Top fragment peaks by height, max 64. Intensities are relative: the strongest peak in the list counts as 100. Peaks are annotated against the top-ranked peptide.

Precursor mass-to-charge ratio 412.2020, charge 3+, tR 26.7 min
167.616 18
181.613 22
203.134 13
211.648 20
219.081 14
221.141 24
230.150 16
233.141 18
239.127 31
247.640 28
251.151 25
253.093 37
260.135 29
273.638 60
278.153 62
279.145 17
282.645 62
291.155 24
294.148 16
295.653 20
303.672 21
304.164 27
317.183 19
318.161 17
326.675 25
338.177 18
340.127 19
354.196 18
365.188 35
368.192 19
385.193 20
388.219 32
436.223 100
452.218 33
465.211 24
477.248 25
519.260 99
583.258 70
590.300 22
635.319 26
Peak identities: [(278.15, "y2 +MK"), (365.19, "y3 +S"), (436.22, "y4 +A"), (583.26, "y5 +M[Oxidation]"), (247.64, "b4 2+"), (291.16, "b5 2+ +S"), (326.68, "b6 2+ +A"), (519.26, "y5-CH4SO"), (590.30, "y6-CH4SO"), (181.61, "b3-NH3 2+"), (477.25, "b4-NH3"), (239.13, "b4-NH3 2+"), (282.65, "b5-NH3 2+"), (635.32, "b6-NH3"), (318.16, "b6-NH3 2+"), (219.08, "internal-AM[Oxidation]"), (251.15, "internal-IH"), (253.09, "internal-HD"), (340.13, "internal-HDS")]
Ranked matches:
  KIHDSAM[Oxidation]ASMK: likely, 75%
  KIHDSAMASM[Oxidation]K: unlikely, 25%
Localization is not certain.
Protein's organism: Ruegeria pomeroyi
Precursor neutral mass: 1233.584 Da

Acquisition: The study covers Alteromonas macleodii and Ruegeria pomeroyi DSS-3. Sample details: strain: DSS-3; material: cells; medium: acetate. The proteins underwent trypsin digestion. MS instrument: Orbitrap Fusion.